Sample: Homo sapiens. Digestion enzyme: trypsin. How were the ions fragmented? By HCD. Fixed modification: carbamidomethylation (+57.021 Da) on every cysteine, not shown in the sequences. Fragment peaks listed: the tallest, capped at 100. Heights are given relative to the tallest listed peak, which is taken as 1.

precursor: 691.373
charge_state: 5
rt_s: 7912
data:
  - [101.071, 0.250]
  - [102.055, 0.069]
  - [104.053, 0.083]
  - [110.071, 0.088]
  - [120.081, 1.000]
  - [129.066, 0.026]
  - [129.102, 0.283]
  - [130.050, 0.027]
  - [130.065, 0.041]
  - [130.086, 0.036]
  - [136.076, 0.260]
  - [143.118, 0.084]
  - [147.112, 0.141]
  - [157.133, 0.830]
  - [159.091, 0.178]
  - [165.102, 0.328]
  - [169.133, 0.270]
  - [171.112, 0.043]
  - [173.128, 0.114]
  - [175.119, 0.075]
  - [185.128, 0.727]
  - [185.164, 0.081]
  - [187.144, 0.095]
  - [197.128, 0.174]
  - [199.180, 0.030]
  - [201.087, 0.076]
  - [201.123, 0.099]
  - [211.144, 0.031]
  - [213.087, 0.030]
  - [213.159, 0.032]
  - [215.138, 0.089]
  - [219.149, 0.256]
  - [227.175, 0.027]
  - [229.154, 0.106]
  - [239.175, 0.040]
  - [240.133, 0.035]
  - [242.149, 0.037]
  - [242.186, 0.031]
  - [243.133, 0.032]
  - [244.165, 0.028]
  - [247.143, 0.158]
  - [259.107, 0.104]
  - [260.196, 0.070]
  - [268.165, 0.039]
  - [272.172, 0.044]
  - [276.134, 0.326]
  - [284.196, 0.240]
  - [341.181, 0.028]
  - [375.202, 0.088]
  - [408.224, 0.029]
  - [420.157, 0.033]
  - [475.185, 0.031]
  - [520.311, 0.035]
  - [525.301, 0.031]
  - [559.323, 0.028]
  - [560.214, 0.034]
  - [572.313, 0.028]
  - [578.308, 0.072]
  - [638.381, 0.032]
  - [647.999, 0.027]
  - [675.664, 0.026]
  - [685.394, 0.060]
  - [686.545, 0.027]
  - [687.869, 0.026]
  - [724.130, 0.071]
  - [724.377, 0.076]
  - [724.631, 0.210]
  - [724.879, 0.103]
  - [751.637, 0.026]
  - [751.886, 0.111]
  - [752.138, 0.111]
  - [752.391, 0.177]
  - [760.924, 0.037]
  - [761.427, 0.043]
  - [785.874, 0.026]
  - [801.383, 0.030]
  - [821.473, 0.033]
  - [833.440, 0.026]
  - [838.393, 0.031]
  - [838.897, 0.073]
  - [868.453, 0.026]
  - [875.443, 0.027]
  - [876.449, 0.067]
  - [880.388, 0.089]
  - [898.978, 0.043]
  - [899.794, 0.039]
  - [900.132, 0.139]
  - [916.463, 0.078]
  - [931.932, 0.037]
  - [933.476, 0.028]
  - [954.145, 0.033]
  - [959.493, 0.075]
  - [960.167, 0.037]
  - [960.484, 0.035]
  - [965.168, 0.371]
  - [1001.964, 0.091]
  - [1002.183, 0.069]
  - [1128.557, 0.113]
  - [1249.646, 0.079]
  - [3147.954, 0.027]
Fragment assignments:
ion	m/z
immonium F	120.08
a2	157.13
b2	185.13
y23^3	965.17
y1-H2O	129.10
immonium Q	101.07
b3	284.20
immonium W	159.09
y1	147.11
y21^3+i	900.13
y17^2	1128.56
int(VFQ)	375.20
immonium H	110.07
y2	260.20
immonium E	102.06
y11^2+i	761.43
y13^2	898.98
y21^3	899.79
int(PVA)	268.17
y11^2	760.92
y1-NH3	130.09
int(PVAELK)	638.38
y2-H2O	242.19
b5	559.32
Proposed peptides:
1. ALVFQPVAELKDQTDFEHRIPKEQWWLK at M+1 (strong, 90%)
Mods: none
Elemental formula: C162H243N41O43
Calculated mass: 3450.8088 Da
Intensity explained: 46%
Bonds covered: 9 of 27
From protein: ATP-dependent 6-phosphofructokinase, muscle type (PFKM, P08237)
Observed mass: 3451.829 Da (M+1 peak)